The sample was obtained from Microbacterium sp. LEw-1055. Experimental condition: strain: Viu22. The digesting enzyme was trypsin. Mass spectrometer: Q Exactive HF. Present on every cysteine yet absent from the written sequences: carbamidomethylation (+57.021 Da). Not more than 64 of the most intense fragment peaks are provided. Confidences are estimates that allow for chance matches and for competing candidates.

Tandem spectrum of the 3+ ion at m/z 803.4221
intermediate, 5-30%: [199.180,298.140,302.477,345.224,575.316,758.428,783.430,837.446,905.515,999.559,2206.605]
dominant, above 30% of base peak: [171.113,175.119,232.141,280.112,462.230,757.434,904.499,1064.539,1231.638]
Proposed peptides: {"AVLDDRLPFFGICFGNQLLGR": "90%"}
Mods: only the fixed ones; Calculated mass: 2407.2471 Da; Precursor error: -1.1 ppm; Bonds covered: 9 of 20; Measured neutral mass: 2407.244 Da
Assignments: 175.119 = y(1), 232.141 = y(2), 345.224 = y(3), 757.434 = y(7), 904.499 = y(8), 1064.539 = y(9), 171.113 = b(2), 783.430 = b(7), 1231.638 = b(11)